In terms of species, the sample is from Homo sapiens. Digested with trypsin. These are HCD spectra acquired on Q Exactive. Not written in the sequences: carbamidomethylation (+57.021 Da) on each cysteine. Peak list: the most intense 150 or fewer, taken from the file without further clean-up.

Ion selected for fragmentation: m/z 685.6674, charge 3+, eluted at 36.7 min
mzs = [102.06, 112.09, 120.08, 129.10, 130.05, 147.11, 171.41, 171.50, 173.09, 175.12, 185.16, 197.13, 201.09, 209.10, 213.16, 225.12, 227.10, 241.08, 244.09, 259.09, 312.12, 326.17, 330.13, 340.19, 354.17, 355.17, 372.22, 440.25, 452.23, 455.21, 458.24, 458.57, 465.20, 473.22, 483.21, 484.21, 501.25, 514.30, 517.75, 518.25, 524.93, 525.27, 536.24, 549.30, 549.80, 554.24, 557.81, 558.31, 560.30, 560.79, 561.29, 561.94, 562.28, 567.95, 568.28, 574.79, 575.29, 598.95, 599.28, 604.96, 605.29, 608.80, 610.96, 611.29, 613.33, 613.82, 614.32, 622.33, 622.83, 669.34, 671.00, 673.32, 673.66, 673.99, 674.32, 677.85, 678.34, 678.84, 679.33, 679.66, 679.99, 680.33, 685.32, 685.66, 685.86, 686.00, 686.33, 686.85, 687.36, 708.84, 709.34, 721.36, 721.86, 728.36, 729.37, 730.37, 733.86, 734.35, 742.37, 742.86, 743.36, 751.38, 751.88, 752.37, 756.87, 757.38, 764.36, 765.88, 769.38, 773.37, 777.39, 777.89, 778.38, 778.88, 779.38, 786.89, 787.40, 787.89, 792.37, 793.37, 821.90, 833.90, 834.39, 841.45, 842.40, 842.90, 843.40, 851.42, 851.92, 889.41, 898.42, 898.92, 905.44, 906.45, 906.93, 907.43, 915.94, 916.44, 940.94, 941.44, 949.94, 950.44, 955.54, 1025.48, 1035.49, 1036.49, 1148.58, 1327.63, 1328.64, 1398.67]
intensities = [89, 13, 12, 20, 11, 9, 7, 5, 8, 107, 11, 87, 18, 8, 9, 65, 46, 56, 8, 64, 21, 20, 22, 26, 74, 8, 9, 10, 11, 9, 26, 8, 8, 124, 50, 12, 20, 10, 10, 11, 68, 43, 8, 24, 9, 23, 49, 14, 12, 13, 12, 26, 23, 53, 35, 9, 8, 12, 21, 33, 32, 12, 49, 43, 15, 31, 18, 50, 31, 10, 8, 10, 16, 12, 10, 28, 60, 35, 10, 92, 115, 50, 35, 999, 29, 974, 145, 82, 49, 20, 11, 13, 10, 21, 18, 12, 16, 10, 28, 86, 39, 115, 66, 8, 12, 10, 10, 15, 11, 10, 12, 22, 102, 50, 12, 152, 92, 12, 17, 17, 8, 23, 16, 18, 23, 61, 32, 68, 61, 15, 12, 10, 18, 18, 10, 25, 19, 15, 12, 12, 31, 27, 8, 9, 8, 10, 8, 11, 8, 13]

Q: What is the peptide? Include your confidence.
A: (-17.03)-QLEEAEEESQRINANRR
Confidence: 99%
Could also be: none found

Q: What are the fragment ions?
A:
mz,ion
685.66,prec+++
686.00,prec+++ M+1
786.89,y13++
686.33,prec+++ M+2
751.38,y12++
679.99,prec-H2O+++ M+1
175.12,y1
778.38,y13-NH3++
679.66,prec-H2O+++
787.40,y13++ M+1
102.06,immonium E
197.13,a2
742.86,y12-NH3++
354.17,b3
851.42,y14++
751.88,y12++ M+1
225.12,b2
259.09,internal EE
842.90,y14-NH3++
851.92,y14++ M+1
678.34,y11-NH3++
241.08,internal EE-H2O
567.95,y14+++
680.33,prec-H2O+++ M+2
622.33,y10++
483.21,b4
778.88,y13-NH3++ M+1
610.96,y15+++
557.81,y9++
611.29,y15+++ M+1
743.36,y12-NH3++ M+1
678.84,y11-NH3++ M+1
568.28,y14+++ M+1
622.83,y10++ M+1
613.82,y10-NH3++
742.37,y12-H2O++
677.85,y11-H2O++
907.43,y15-NH3++
549.30,y9-NH3++
554.24,b5
777.89,y13-H2O++
330.13,internal EEA
312.12,internal EEA-H2O
326.17,a3
915.94,y15++
614.32,y10-NH3++ M+1
201.09,internal EA
916.44,y15++ M+1
558.31,y9++ M+1
112.09,immonium R-NH3
941.44,b16++ M+1
779.38,y13-NH3++ M+2
940.94,b16++
787.89,y13++ M+2
484.21,b4 M+1
514.30,y8++
906.93,y15-H2O++
549.80,y9-NH3++ M+1
372.22,y6++
455.21,a4
752.37,y12++ M+2
355.17,b3 M+1
536.24,b5-H2O
173.09,internal EA-CO
465.20,b4-H2O